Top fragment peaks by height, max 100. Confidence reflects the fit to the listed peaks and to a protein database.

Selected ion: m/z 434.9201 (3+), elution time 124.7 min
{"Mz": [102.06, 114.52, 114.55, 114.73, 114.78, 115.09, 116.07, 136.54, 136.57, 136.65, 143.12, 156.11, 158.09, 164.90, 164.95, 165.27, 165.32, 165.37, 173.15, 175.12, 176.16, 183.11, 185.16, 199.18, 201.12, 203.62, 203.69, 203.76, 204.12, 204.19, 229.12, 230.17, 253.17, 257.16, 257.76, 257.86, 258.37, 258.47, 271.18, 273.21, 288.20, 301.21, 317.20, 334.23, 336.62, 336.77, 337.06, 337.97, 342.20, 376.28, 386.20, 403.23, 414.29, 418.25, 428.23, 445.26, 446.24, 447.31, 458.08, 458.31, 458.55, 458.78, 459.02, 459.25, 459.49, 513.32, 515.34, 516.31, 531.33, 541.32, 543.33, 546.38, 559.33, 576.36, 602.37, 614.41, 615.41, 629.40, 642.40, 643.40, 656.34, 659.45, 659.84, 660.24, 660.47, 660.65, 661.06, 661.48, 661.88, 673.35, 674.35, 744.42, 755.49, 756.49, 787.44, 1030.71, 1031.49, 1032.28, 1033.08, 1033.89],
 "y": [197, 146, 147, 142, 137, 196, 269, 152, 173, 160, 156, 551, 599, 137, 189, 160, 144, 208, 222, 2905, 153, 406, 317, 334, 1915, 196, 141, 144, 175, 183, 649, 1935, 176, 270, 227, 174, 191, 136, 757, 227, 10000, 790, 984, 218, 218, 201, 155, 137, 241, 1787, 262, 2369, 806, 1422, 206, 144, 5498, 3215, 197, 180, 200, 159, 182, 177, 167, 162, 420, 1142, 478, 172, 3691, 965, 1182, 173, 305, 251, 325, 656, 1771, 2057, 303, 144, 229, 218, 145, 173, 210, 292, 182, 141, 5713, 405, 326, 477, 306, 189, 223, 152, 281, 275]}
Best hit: [TMT6plex]-SEIDLLDIR - strong, 90%; [TMT6plex]-SELDLLDIR - very weak, 5%
These differ only by I and L, which have the same mass.
Mods: a TMT 6/10/11-plex tag on the N-terminus
Calculated monoisotopic mass: 1301.7394 Da
Mass error: -0.7 ppm
Matched intensity: 58%
Fragment assignments (top candidate): immonium E 102.06 | y1-NH3 158.09 | y1 175.12 | int ID-CO 201.12 | int ID 229.12 | intact tag 230.17 | y2-NH3 271.18 | y2 288.20 | b1 317.20 | int IDL 342.20 | y3-NH3 386.20 | y3 403.23 | a2 418.25 | b2-H2O 428.23 | b2 446.24 | y4 516.31 | a3 531.33 | b3-H2O 541.32 | b3 559.33 | y5 629.40 | b4-H2O 656.34 | b4 674.35 | y6 744.42 | b5 787.44

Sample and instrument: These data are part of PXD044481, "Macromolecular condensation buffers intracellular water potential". The sample was prepared from Mus musculus. Experimental condition: material: primary lung fibroblasts; tmt channels: control, hypoosmotic, hyperosmotic, low temperature, high temperature (duplicates) mixed in one run. Peptides were produced with trypsin as the protease. Tandem mass spectra were obtained on Q Exactive by means of HCD fragmentation.